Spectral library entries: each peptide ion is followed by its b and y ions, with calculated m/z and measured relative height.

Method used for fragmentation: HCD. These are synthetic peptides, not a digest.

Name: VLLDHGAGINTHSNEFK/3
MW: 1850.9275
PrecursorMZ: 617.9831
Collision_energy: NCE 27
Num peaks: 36
147.113 129 y(1)
213.160 459 b(2)
294.181 387 y(2)
326.244 45 b(3)
381.182 117 y(6)++
431.706 96 y(7)++
441.271 64 b(4)
488.728 111 y(8)++
495.772 13 b(10)++
537.267 54 y(4)
546.296 23 b(11)++
573.781 50 y(10)++
578.330 83 b(5)
609.299 61 y(11)++
614.825 50 b(12)++
624.299 255 y(5)
635.351 21 b(6)
637.810 333 y(12)++
658.341 46 b(13)++
706.339 659 y(13)++
715.363 96 b(14)++
761.358 178 y(6)
763.410 122 b(8)
763.853 562 y(14)++
779.884 684 b(15)++
820.395 999 y(15)++
853.418 155 b(16)++
862.405 138 y(7)
876.494 119 b(9)
876.937 114 y(16)++
976.448 120 y(8)
990.537 70 b(10)
1091.584 75 b(11)
1146.554 58 y(10)
1217.591 19 y(11)
1274.612 55 y(12)

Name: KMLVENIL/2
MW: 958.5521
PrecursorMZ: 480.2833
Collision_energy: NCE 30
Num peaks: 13
132.102 739 y(1)
245.186 126 y(2)
260.143 38 b(2)
301.173 32 b(5)++
358.194 37 b(6)++
359.229 15 y(3)
373.227 110 b(3)
414.736 19 b(7)++
472.295 263 b(4)
488.271 18 y(4)
601.338 245 b(5)
715.381 999 b(6)
828.465 515 b(7)

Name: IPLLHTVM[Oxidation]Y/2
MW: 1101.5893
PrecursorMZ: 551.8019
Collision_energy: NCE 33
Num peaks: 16
182.081 680 y(1)
211.144 466 b(2)
324.228 131 b(3)
329.117 812 y(2)
338.213 77 b(6)++
428.185 66 y(3)
437.312 77 b(4)
495.260 999 y(8)++
574.371 82 b(5)
666.292 304 y(5)
675.419 96 b(6)
774.487 152 b(7)
779.376 191 y(6)
892.460 425 y(7)
921.523 110 b(8)
989.512 677 y(8)